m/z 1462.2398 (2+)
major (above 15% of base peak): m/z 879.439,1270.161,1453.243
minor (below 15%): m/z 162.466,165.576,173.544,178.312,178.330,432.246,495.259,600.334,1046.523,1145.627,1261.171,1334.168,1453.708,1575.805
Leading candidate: QQGAPPATQPGTTLPAYVVSSASNPAPSTK (0.60)
Observed mass: 2922.465 Da
Matched peaks: 432.25 y4, 600.33 y6, 1046.52 y11, 1575.81 y16, 1270.16 y26++, 1334.17 y28++, 879.44 b9, 1261.17 y26-H2O++, 1453.24 p-H2O++, 1453.71 p-NH3++, 495.26 int. PPATQ

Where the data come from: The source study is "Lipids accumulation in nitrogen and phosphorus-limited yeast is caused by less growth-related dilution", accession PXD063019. Species in the dataset: Yarrowia lipolytica and Rhodotorula toruloides. Sample conditions: strain: IFO0880; material: cells; method: label-free data-dependent acquisition, Orbitrap Fusion Lumos. The protein sample was treated with trypsin for digestion. Dissociation method: HCD.